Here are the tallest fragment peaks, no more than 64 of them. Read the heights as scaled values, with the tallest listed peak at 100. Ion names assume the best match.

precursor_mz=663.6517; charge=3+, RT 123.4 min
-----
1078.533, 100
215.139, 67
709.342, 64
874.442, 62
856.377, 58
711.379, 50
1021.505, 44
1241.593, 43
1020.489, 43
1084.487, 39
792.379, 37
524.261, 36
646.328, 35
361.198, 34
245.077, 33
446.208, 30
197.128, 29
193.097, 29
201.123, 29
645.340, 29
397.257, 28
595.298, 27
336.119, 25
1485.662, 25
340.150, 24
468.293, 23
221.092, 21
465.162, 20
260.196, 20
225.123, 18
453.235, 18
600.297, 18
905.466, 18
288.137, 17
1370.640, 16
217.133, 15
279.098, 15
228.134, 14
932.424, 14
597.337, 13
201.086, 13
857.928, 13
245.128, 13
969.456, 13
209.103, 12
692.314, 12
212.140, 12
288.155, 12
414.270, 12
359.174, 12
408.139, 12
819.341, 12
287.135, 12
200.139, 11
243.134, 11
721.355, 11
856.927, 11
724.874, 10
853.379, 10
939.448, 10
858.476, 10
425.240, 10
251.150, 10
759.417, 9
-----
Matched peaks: [(260.196, "y2"), (397.257, "y3"), (468.293, "y4"), (597.337, "y5"), (711.379, "y6"), (874.442, "y7"), (1021.505, "y8"), (1078.533, "y9"), (1241.593, "y10"), (1370.640, "y11"), (1485.662, "y12"), (853.379, "y14^2"), (856.377, "b15-H2O^2"), (228.134, "int. GIG"), (336.119, "int. GYD"), (408.139, "int. YDE"), (465.162, "int. GYDE")]
Likeliest peptide: IGIGYDEYGFYNEAHLK, very high, 99%
Elemental formula: C93H129N21O28
Monoisotopic mass: 1987.9316 Da
Share of listed intensity explained: 36%
Precursor neutral mass: 1987.933 Da

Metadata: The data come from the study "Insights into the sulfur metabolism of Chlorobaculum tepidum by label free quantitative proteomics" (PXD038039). organism=Chlorobaculum tepidum TLS. Sample details: material: whole cell lysate; time: 40 hours post incubation. The proteins were cleaved with trypsin. Tandem mass spectra were obtained by HCD.